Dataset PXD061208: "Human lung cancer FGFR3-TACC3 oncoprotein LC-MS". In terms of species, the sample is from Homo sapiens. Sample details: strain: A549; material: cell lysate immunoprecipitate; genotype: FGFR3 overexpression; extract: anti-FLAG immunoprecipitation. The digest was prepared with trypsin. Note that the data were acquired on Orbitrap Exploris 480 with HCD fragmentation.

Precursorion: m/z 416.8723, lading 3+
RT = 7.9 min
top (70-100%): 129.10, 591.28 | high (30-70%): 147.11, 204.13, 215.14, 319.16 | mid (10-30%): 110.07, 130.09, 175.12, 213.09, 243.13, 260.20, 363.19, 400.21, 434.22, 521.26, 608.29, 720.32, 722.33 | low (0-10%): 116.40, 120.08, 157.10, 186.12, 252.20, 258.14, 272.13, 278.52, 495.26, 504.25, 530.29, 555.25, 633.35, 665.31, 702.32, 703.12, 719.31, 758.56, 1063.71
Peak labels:
147.11 y1 +K
363.19 y3 +SE
434.22 y4 +A
521.26 y5 +S
608.29 y6 +S
129.10 y1-H2O
130.09 y1-NH3
258.14 y2-H2O
719.31 y7-NH3
495.26 b5-H2O
Candidate: KAPDTQSSASEK - 0.90
Chemical formula: C50H85N15O22 | Monoisotopic mass: 1247.5994 Da | Precursor error: -3.4 ppm | Explained intensity: 35% | Cleavages seen: 5 of 11 | Source protein: rRNA-processing protein UTP23 homolog (UTP23, Q9BRU9) | Residues: 213-224 | Taxon: Homo sapiens | Neutral mass: 1247.595 Da | Order taken from the database: K1-Q6, S10-E11